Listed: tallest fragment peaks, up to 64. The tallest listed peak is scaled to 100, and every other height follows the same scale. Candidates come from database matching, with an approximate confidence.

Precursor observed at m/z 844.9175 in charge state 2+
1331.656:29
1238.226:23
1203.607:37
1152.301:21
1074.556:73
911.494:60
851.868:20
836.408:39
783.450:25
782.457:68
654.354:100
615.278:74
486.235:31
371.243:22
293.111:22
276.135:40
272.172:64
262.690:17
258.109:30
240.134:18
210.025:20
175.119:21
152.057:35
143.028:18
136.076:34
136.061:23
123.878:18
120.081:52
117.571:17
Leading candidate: (-17.03)-QVFQEYEKGPEVPR
Probability correct: 0.99
Formula: C77H113N19O24
Mass error: -0.1 ppm
Share of listed intensity explained: 76%
Backbone bonds with an ion: 9 of 13
Taxon: Staphylococcus aureus
Order taken from the database: Q1-F3, G9-E11
Ion assignments:
- Imm-F, 120.081
- Imm-Y, 136.076
- y1+, 175.119
- internal-QE, 258.109
- y2+, 272.172
- internal-FQ, 276.135
- internal-EY, 293.111
- y3+, 371.243
- b4+, 486.235
- b5+, 615.278
- y6+, 654.354
- y7+, 782.457
- precursor-NH3++, 836.408
- y8+, 911.494
- y9+, 1074.556
- y10+, 1203.607
- y11+, 1331.656

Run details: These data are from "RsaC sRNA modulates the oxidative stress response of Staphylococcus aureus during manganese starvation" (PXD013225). The sample is from Staphylococcus aureus. Cytoplasmic protein extracts from cells grown 6 h, trypsin digestion, label-free spectral count nanoLC-MS/MS (TripleTOF 5600 or Q Exactive), in triplicate. Recorded for this sample: material: cytoplasmic proteins; method: label-free nanoLC-MS/MS. Digestion was done with trypsin.